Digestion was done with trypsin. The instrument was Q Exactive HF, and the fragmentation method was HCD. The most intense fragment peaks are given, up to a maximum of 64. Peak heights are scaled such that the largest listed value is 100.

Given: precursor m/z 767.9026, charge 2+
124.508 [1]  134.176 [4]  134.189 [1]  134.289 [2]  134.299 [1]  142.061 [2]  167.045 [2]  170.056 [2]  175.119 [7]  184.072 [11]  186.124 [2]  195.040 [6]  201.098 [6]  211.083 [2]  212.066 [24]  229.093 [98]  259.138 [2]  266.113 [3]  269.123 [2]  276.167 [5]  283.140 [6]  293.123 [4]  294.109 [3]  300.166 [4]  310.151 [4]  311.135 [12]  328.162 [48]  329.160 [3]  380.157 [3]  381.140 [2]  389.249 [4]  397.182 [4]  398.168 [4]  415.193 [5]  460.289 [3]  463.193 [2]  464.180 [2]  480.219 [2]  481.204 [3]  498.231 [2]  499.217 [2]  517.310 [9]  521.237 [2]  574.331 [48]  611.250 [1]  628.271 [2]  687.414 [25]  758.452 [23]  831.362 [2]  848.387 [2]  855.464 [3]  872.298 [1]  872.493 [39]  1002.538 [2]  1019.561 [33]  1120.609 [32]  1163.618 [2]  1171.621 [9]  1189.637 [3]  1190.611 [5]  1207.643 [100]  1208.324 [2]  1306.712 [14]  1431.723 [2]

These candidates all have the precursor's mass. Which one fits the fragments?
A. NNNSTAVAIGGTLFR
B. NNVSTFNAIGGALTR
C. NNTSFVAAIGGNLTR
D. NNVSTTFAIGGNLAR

B

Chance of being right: 99%
Fragment annotation: 175.119 y1, 276.167 y2, 389.249 y3, 460.289 y4, 517.310 y5, 574.331 y6, 687.414 y7, 758.452 y8, 872.493 y9, 1019.561 y10, 1120.609 y11, 1207.643 y12, 1306.712 y13, 229.093 b2, 328.162 b3, 415.193 b4, 848.387 b8, 259.138 y2-17, 855.464 y9-17, 1002.538 y10-17, 1189.637 y12-18, 1190.611 y12-17, 211.083 b2-18, 212.066 b2-17, 310.151 b3-18, 311.135 b3-17, 397.182 b4-18, 398.168 b4-17, 498.231 b5-18, 499.217 b5-17, 831.362 b8-17, 201.098 a2, 300.166 a3